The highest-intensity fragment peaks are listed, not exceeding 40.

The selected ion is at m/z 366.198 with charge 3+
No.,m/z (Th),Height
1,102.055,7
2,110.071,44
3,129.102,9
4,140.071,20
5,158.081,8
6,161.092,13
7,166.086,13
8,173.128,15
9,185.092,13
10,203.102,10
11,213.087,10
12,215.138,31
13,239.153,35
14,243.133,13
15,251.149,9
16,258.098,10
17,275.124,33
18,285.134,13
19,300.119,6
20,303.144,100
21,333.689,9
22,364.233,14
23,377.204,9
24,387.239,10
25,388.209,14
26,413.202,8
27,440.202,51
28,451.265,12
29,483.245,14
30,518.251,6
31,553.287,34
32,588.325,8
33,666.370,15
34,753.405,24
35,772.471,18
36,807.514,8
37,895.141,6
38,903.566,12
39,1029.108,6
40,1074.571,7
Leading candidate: LETSLLHHF
Conf.: high, 99%
Elemental formula: C51H77N13O14
Calculated mass: 1095.5713 Da
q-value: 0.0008
Measured neutral mass: 1095.572 Da
Annotation:
mz,ion
102.055,Imm-E
110.071,Imm-H
166.086,y1
215.138,a2
243.133,b2
251.149,internal LH
275.124,internal HH
285.134,y2-H2O
303.144,y2
333.689,y5++
364.233,internal LLH
377.204,y6++
388.209,internal LHH
413.202,b4-H2O
440.202,y3
451.265,internal SLLH
483.245,y8-H2O++
553.287,y4
666.370,y5
753.405,y6

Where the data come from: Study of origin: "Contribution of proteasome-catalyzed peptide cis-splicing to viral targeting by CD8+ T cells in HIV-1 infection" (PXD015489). This sample is of Homo sapiens origin. Sample conditions: strain: C8166; material: T cell line cells; treatment: HIV-1 IIIB infection; extract: HLA class I-bound peptides (W6/32 immunoprecipitation). These are peptides measured without any protease digest. The experiment used Orbitrap Fusion Lumos as its mass spectrometer.